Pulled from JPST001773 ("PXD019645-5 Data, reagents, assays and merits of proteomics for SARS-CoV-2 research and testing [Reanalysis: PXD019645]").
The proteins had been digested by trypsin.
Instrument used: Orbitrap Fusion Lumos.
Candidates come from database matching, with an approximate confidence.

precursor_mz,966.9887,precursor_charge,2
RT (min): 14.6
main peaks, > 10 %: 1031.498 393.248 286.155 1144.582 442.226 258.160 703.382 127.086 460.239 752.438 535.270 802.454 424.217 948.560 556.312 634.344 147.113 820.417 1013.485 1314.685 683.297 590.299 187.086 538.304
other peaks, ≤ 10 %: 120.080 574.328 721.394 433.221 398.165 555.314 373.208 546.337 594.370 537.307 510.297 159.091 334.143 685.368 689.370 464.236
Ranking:
- VWFADGILPNGEVADTTK | firm
PTMs: none
Matched intensity: 46%
Cleavages seen: 9 of 17
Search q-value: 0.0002
Observed mass: 1931.963 Da
Order taken from the database: V1-W2, A4-D5, G6-I7, P9-E12, D15-T17
Marked peaks:
m/z 120.080: imm F
m/z 147.113: y1
m/z 159.091: imm W
m/z 258.160: a2
m/z 286.155: b2
m/z 398.165: int. PNGE
m/z 433.221: b3
m/z 464.236: y4
m/z 535.270: y5
m/z 634.344: y6
m/z 1013.485: y10-H2O
m/z 1031.498: y10
m/z 1144.582: y11
m/z 1314.685: y13